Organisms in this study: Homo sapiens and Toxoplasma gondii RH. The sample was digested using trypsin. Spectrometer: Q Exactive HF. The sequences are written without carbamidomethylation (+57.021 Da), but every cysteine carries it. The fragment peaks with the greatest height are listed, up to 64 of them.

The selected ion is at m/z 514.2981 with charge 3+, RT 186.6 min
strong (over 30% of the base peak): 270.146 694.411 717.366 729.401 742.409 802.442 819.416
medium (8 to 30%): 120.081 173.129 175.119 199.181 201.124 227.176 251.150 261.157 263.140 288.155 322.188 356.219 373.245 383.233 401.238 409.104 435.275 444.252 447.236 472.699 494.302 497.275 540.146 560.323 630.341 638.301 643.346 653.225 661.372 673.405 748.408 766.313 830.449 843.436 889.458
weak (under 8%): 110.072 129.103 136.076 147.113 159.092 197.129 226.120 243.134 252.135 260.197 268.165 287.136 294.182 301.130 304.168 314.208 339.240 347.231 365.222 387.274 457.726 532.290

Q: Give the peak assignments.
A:
  694.411 y6
  435.275 b4
  322.188 b3
  494.302 y4
  661.372 b6
  120.081 F immonium
  251.150 b2
  748.408 b7
  643.346 b6-18
  110.072 H immonium
  129.103 y1-18
  147.113 y1
  347.231 y3
  260.197 y2

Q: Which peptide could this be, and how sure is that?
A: IHALPESVSIFSLK
Confidence: 99%
Probably mixed in: LLELLWNK, charge 2, m/z 514.81; its peaks: b2 227.176, y2 261.157, b3 356.219, y3 447.236, y4 560.323, y5 673.405